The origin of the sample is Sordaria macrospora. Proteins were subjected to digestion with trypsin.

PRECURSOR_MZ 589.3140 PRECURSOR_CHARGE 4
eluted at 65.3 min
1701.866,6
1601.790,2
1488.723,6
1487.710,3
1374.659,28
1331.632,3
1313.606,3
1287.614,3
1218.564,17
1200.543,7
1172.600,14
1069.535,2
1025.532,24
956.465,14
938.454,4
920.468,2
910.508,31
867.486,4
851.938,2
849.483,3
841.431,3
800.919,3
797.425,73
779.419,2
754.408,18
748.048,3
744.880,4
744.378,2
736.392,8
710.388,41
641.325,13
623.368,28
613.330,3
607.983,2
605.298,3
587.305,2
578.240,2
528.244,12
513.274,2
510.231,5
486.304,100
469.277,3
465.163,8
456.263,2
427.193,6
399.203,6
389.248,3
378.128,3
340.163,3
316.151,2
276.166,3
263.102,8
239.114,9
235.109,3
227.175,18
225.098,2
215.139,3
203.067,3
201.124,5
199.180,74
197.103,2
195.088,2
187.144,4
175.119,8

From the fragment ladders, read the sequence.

The precursor is at m/z 589.3140, its charge is 4+, and its neutral mass is 2353.227 Da.

y series | from C-terminus | start H2O + H+ (19.018):
y1 175.119: +156.101 = R
y2 276.166: +101.047 = T
y3 389.248: +113.082 = L/I
y4 486.304: +97.056 = P
y5 623.368: +137.064 = H
y6 710.388: +87.020 = S
y7 797.425: +87.037 = S
y8 910.508: +113.083 = L/I
y9 1025.532: +115.024 = D
y10 1172.600: +147.068 = F
y11 1287.614: +115.014 = D
y12 1374.659: +87.045 = S
y 1701.866: +327.207 = a stretch of undetermined residues
How far from the last y ion to MH+? 652.37 = a stretch of undetermined residues

In the b series, reading runs from the N-terminus and begins at a proton (1.007):
b2 227.175: +226.168 = perhaps L/I + L/I
b 754.408: +527.233 = a stretch of undetermined residues
b 867.486: +113.078 = L/I

The complement of y 1701.866 lies 426.20 from b 227.175: a stretch of undetermined residues
The complement of y 1701.866 lies 101.03 from b 754.408: T
The complement of y 1374.659 lies 113.10 from b 867.486: L/I

Combined: <gap 226.168><gap 426.20>TLLSDFDLSSHPLTR. These steps give only the mass of each gap. Each L may be isoleucine.

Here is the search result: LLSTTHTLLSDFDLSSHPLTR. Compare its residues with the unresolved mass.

LL accounts for the 226.168 gap (calc. 226.168).
STTH accounts for the 426.20 gap (calc. 426.186).
Its calculated mass is 2353.228 Da, and the precursor gives 2353.227.

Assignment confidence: very high, 99%
Annotated peaks: y(4) = 486.304; a(2) = 199.180; y(7) = 797.425; y(6) = 710.388; y(8) = 910.508; y(5) = 623.368; y(12) = 1374.659; y(9) = 1025.532; b(7) = 754.408; b(2) = 227.175; y(10) = 1172.600; internal TH = 239.114; b(7)-H2O = 736.392; internal DF = 263.102; internal SDFD = 465.163; y(1) = 175.119; y(15) = 1701.866; internal STTH = 427.193; internal LS = 201.124; internal TL-CO = 187.144; b(8) = 867.486; y(11) = 1287.614; internal TL = 215.139; internal DF-CO = 235.109; y(2) = 276.166; internal TTH = 340.163; y(3) = 389.248; y(4)-NH3 = 469.277; internal SD = 203.067; y(14)²⁺ = 800.919; internal DFD = 378.128; b(8)-H2O = 849.483; internal LSD = 316.151; internal SH = 225.098; y(9)²⁺ = 513.274; y(13)²⁺ = 744.378; b(14)²⁺ = 779.419; internal SH-CO = 197.103